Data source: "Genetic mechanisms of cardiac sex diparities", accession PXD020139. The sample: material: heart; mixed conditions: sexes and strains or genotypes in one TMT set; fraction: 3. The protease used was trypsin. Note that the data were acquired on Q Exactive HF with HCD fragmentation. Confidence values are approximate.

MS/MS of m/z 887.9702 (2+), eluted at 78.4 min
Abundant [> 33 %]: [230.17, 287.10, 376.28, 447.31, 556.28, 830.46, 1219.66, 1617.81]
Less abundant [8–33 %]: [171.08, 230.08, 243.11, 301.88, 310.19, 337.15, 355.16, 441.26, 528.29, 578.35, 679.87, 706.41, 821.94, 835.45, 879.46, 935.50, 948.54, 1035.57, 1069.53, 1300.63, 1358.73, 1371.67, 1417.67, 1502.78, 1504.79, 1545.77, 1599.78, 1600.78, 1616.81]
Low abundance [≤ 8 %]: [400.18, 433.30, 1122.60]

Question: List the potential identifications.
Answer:
1. DNGIRPSSLEQMAK(+229.16) [99%]

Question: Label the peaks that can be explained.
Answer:
m/z 230.08: b2
m/z 230.17: whole tag
m/z 287.10: b3
m/z 376.28: y1
m/z 400.18: b4
m/z 441.26: internal NGIR
m/z 447.31: y2
m/z 528.29: a5
m/z 556.28: b5
m/z 578.35: y3
m/z 679.87: y10-NH3^2
m/z 706.41: y4
m/z 821.94: y13-NH3^2
m/z 830.46: y13^2
m/z 835.45: y5
m/z 879.46: p-NH3^2
m/z 948.54: y6
m/z 1035.57: y7
m/z 1069.53: b10
m/z 1122.60: y8
m/z 1219.66: y9
m/z 1358.73: y10-NH3